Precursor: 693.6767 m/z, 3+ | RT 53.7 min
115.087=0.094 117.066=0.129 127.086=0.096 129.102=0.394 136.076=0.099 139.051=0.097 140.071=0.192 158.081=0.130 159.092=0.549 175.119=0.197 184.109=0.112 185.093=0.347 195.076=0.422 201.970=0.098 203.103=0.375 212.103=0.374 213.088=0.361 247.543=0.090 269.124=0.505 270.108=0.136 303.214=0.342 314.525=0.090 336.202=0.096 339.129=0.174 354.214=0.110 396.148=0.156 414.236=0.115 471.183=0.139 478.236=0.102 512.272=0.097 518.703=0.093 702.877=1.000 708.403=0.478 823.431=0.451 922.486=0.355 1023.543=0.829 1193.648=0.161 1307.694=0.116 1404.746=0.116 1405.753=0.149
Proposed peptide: ETGSGGWPNGLTVDYLEKR
Conf.: 0.99
Other possibilities: nothing close
Molecular formula: C91H139N25O31
Mass error: +0.7 ppm
Measured neutral mass: 2078.008 Da
Residues the ladder does not order: E1-W7, G10-L11, T12-V13, Y15-E17
Identified fragments:
115.087=0.094[unknown] 117.066=0.129[unknown] 127.086=0.096[unknown] 129.102=0.394[unknown] 136.076=0.099[Y immonium] 139.051=0.097[unknown] 140.071=0.192[unknown] 158.081=0.130[unknown] 159.092=0.549[W immonium] 175.119=0.197[y1] 184.109=0.112[int(PN-CO)] 185.093=0.347[unknown] 195.076=0.422[unknown] 201.970=0.098[unknown] 203.103=0.375[a2] 212.103=0.374[int(PN)] 213.088=0.361[b2-H2O] 247.543=0.090[unknown] 269.124=0.505[int(PNG)] 270.108=0.136[b3-H2O] 303.214=0.342[y2] 314.525=0.090[unknown] 336.202=0.096[unknown] 339.129=0.174[unknown] 354.214=0.110[unknown] 396.148=0.156[unknown] 414.236=0.115[unknown] 471.183=0.139[b6-H2O] 478.236=0.102[unknown] 512.272=0.097[y8^2] 518.703=0.093[unknown] 702.877=1.000[y12^2] 708.403=0.478[y5] 823.431=0.451[y6] 922.486=0.355[unknown] 1023.543=0.829[y8] 1193.648=0.161[y10] 1307.694=0.116[y11] 1404.746=0.116[y12] 1405.753=0.149[y12 13C]

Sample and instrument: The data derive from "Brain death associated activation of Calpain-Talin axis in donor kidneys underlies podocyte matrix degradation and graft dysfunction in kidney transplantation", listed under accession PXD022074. Sampled organism(s): Homo sapiens. Conditions of this sample: run type: fraction series; material: kidney cortex biopsy, pooled; fraction: gel slice 01. Proteolysis was carried out with trypsin. The instrument used was Q Exactive HF.